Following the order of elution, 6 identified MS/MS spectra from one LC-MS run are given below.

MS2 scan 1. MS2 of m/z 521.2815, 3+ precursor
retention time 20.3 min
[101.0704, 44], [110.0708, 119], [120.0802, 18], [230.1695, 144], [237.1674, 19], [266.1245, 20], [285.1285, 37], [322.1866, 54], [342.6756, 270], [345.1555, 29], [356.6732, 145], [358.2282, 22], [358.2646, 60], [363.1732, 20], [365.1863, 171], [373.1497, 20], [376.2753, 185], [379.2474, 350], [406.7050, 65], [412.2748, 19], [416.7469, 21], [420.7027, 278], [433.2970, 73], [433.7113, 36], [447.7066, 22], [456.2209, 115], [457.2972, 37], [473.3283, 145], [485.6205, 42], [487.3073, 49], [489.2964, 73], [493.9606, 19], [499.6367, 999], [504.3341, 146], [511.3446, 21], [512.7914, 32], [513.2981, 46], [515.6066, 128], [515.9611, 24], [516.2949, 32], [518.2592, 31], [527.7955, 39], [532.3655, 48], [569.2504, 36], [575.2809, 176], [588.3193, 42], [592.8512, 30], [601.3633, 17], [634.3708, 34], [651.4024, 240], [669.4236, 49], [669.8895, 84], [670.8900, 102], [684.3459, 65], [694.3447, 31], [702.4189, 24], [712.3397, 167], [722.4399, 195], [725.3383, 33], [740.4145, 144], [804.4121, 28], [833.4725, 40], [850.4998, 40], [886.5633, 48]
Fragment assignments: 420.7027 (b5++) | 651.4024 (y3) | 722.4399 (y4) | 376.2753 (y1) | 575.2809 (b3) | 712.3397 (b4) | 504.3341 (y2) | 356.6732 (b4++) | 230.1695 (intact tag) | 515.6066 (precursor-NH3+++) | 110.0708 (imm(H)) | 456.2209 (b6++) | 684.3459 (a4) | 358.2646 (y1-H2O) | 487.3073 (y2-NH3) | 101.0704 (imm(Q)) | 833.4725 (y5-NH3) | 850.4998 (y5) | 634.3708 (y3-NH3) | 518.2592 (b2) | 358.2282 (b1) | 447.7066 (b6-NH3++) | 120.0802 (imm(F))
Best match: [TMT6plex]-QC[Carbamidomethyl]GHQAFQK[TMT6plex]
ID confidence: confident, 99%
Modifications: a TMT 6/10/11-plex tag on the N-terminus, carbamidomethylation on C2 and a TMT 6/10/11-plex tag on K9; Formula: C62[13C]8H110N18[15N]2O18S; Monoisotopic mass: 1560.8237 Da; Bond coverage: 8 of 8; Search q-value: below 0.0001; Observed mass: 1560.823 Da

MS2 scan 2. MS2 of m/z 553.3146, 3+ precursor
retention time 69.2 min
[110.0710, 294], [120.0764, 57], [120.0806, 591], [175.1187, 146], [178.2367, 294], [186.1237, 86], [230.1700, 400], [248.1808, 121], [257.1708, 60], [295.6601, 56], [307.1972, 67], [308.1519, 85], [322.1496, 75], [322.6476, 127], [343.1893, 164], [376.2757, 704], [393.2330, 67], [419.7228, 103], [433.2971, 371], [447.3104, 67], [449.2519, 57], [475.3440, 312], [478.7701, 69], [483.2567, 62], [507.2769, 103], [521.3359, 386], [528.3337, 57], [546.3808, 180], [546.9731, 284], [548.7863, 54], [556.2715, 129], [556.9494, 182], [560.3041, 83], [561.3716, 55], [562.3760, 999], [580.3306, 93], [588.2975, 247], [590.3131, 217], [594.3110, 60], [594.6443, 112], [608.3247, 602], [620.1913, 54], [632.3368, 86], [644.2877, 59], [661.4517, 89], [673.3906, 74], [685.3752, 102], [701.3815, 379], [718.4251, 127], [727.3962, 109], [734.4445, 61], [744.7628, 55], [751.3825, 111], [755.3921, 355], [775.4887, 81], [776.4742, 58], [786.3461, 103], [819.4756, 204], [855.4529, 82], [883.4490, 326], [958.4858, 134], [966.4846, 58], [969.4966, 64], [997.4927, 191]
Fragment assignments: 562.3760 (y3) | 376.2757 (y1) | 608.3247 (b4) | 120.0806 (imm(F)) | 230.1700 (intact tag) | 755.3921 (b5) | 883.4490 (b6) | 475.3440 (y2) | 590.3131 (b4-H2O) | 997.4927 (b7) | 727.3962 (a5) | 507.2769 (b3) | 580.3306 (a4) | 855.4529 (a6) | 775.4887 (y5) | 393.2330 (b1) | 969.4966 (a7)
Best match: [TMT6plex]-YGGTFQNVSVK[TMT6plex]
ID confidence: confident, 99%
Modifications: a TMT 6/10/11-plex tag on the N-terminus and a TMT 6/10/11-plex tag on K11; Formula: C70[13C]8H122N16[15N]2O21; Monoisotopic mass: 1656.9241 Da; Bond coverage: 9 of 10; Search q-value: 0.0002; Observed mass: 1656.922 Da

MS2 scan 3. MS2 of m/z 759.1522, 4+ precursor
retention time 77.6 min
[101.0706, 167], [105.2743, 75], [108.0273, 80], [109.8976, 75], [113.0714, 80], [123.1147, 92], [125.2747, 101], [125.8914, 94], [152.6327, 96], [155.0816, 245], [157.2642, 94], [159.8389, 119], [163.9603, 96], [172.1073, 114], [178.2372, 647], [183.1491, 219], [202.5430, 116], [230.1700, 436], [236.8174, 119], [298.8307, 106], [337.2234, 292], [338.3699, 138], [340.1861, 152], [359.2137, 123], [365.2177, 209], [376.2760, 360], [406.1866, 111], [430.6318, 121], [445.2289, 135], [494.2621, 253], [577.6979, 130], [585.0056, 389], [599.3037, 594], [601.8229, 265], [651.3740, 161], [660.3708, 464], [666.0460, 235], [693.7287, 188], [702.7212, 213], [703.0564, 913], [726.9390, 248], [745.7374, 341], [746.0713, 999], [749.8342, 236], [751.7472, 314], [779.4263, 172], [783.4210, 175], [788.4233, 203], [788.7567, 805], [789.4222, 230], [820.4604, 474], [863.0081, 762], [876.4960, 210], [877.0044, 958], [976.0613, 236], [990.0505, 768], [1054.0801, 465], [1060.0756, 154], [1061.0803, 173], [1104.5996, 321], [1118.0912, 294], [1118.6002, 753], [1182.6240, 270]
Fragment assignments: 746.0713 (b15+++) | 877.0044 (b11++) | 703.0564 (b14+++) | 788.7567 (b16+++) | 990.0505 (b13++) | 1118.6002 (b15++) | 599.3037 (y6) | 820.4604 (b10++) | 1054.0801 (b14++) | 660.3708 (b13+++) | 230.1700 (intact tag) | 585.0056 (b11+++) | 1182.6240 (b16++) | 601.8229 (b6++) | 494.2621 (internal-PGPLE) | 155.0816 (internal-PG) | 365.2177 (internal-PGPL) | 101.0706 (imm(Q)) | 340.1861 (internal-LPE) | 445.2289 (y4) | 359.2137 (b1)
Best match: [TMT6plex]-EK[TMT6plex]ENQDRPLALPEQEQAPGPLES
ID confidence: fairly confident, 90%
Modifications: a TMT 6/10/11-plex tag on the N-terminus and a TMT 6/10/11-plex tag on K2; Formula: C125[13C]8H215N33[15N]2O45; Monoisotopic mass: 3032.5820 Da; Bond coverage: 10 of 22; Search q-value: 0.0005; Observed mass: 3032.580 Da

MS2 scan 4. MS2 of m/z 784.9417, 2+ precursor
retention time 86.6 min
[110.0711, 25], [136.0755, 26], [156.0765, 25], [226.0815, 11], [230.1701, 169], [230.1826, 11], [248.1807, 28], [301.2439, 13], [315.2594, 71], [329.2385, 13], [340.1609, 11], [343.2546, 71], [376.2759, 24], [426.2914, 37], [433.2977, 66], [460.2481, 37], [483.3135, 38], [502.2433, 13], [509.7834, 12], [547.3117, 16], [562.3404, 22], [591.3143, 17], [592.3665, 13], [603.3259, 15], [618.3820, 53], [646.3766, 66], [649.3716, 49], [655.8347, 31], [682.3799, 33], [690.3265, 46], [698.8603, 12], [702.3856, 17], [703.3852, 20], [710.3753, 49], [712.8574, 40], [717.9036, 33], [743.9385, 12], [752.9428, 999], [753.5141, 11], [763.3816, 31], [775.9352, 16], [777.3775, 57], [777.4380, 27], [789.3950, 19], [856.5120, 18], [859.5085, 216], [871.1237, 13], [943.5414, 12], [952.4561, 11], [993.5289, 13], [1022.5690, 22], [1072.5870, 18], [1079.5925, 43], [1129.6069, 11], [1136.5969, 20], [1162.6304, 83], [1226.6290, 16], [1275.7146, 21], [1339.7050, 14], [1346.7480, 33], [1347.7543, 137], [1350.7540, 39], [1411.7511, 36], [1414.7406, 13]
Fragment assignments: 752.9428 (precursor-CH4SO++) | 859.5085 (y6) | 230.1701 (intact tag) | 1162.6304 (y9-CH4SO) | 315.2594 (a1) | 343.2546 (b1) | 433.2977 (y2) | 646.3766 (b4-CH4SO) | 649.3716 (y4) | 710.3753 (b4) | 1079.5925 (y8) | 483.3135 (b3-CH4SO) | 426.2914 (b2-CH4SO) | 682.3799 (a4) | 136.0755 (imm(Y)) | 376.2759 (y1) | 562.3404 (y3) | 1022.5690 (y7) | 1136.5969 (b8) | 1072.5870 (b8-CH4SO) | 856.5120 (b6-CH4SO) | 547.3117 (b3) | 775.9352 (precursor-H2O++) | 1226.6290 (y9) | 943.5414 (b7-CH4SO) | 1129.6069 (b9-CH4SO)
Best match: [TMT6plex]-LM[Oxidation]GYPLSEGK[TMT6plex]
ID confidence: confident, 99%
Modifications: a TMT 6/10/11-plex tag on the N-terminus, oxidation on M2 and a TMT 6/10/11-plex tag on K10; Formula: C65[13C]8H119N13[15N]2O20S; Monoisotopic mass: 1567.8686 Da; Bond coverage: 8 of 9; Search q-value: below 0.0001; Observed mass: 1567.869 Da

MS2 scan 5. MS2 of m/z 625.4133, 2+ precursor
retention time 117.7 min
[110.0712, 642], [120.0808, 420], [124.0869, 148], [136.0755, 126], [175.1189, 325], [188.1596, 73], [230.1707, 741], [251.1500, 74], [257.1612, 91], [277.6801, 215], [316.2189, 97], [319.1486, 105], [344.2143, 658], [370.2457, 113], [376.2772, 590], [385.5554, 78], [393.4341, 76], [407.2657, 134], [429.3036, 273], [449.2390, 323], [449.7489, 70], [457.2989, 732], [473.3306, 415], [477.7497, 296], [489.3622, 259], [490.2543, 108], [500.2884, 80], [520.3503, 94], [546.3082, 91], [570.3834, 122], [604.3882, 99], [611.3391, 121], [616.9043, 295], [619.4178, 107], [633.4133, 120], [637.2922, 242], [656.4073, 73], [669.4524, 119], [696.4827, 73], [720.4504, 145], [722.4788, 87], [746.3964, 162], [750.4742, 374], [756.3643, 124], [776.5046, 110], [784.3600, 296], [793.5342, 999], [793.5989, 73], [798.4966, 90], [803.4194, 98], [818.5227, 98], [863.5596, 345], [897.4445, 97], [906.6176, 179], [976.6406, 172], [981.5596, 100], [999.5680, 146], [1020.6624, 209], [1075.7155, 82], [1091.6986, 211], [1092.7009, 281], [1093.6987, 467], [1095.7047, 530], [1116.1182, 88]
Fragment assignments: 793.5342 (y7) | 230.1707 (intact tag) | 457.2989 (b2) | 344.2143 (b1) | 750.4742 (b5) | 863.5596 (b6) | 175.1189 (y1) | 616.9043 (precursor-NH3++) | 429.3036 (a2) | 906.6176 (y8) | 976.6406 (b7) | 407.2657 (internal-LPPV) | 370.2457 (y3-NH3) | 776.5046 (y7-NH3) | 619.4178 (internal-PPVLLV) | 316.2189 (a1) | 520.3503 (internal-PPVLL) | 257.1612 (y2-NH3) | 722.4788 (a5) | 1075.7155 (b8) | 696.4827 (y6)
Best match: [TMT6plex]-NLPPVLLVR
ID confidence: confident, 99%
Modifications: a TMT 6/10/11-plex tag on the N-terminus; Formula: C56[13C]4H105N14[15N]O13; Monoisotopic mass: 1248.8121 Da; Bond coverage: 7 of 8; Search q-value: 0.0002; Observed mass: 1248.812 Da

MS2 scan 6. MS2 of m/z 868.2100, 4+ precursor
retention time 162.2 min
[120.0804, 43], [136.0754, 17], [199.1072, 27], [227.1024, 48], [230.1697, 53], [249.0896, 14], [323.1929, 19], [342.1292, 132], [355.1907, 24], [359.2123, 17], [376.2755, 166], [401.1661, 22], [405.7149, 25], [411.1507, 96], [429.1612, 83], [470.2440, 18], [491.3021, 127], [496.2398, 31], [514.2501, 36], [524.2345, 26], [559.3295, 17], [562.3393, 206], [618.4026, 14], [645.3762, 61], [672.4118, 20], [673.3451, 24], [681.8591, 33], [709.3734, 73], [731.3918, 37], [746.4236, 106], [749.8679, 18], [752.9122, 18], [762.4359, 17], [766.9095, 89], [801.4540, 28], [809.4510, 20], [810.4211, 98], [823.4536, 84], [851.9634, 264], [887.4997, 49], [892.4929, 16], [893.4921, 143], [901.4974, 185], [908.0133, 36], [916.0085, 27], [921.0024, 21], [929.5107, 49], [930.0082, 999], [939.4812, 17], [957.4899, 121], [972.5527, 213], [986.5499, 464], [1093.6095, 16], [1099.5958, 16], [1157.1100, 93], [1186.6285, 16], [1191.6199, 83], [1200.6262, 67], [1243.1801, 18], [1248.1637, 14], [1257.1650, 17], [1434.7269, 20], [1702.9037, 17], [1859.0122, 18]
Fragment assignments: 930.0082 (b15++) | 986.5499 (b16++) | 851.9634 (b13++) | 562.3393 (y3) | 901.4974 (b14++) | 376.2755 (y1) | 893.4921 (y6-CH4SO) | 342.1292 (internal-PED) | 491.3021 (y2) | 957.4899 (y6) | 746.4236 (y5-CH4SO) | 810.4211 (y5) | 1157.1100 (b19++) | 766.9095 (b11++) | 823.4536 (b12++) | 429.1612 (internal-PEDS) | 1191.6199 (b20-H2O++) | 709.3734 (y4) | 1200.6262 (b20++) | 645.3762 (y4-CH4SO) | 230.1697 (intact tag) | 227.1024 (internal-PE) | 120.0804 (imm(F)) | 731.3918 (b10++) | 681.8591 (b9++) | 801.4540 (b5) | 199.1072 (internal-PE-CO) | 405.7149 (y5++) | 673.3451 (b9-NH3++) | 355.1907 (y4++) | 921.0024 (b15-H2O++) | 672.4118 (b4) | 1434.7269 (y11-CH4SO) | 323.1929 (y4-CH4SO++) | 1859.0122 (b15) | 749.8679 (y11++) | 470.2440 (y6-H2O++) | 559.3295 (b3) | 939.4812 (y6-H2O) | 1257.1650 (b21++) | 359.2123 (b1) | 892.4929 (b14-H2O++) | 1093.6095 (y8-CH4SO) | 1099.5958 (b18++) | 249.0896 (internal-TM[Oxidation]) | 1248.1637 (b21-H2O++)
Best match: [TMT6plex]-ESLLEEFREVALGVGIPEDSIFTM[Oxidation]ADK[TMT6plex]
ID confidence: confident, 99%
Modifications: a TMT 6/10/11-plex tag on the N-terminus, oxidation on M24 and a TMT 6/10/11-plex tag on K27; Formula: C149[13C]8H251N33[15N]2O50S; Monoisotopic mass: 3468.8104 Da; Bond coverage: 21 of 26; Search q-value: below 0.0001; Observed mass: 3468.811 Da

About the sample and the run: The sample was taken from Felis catus. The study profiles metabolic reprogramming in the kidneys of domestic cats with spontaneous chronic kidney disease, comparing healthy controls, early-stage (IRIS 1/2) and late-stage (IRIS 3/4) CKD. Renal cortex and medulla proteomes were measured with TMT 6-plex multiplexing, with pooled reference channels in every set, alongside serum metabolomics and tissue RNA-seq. Conditions of this sample: material: kidney medulla. Peptides were generated by digestion with trypsin. The peptides were measured on Orbitrap Fusion Lumos.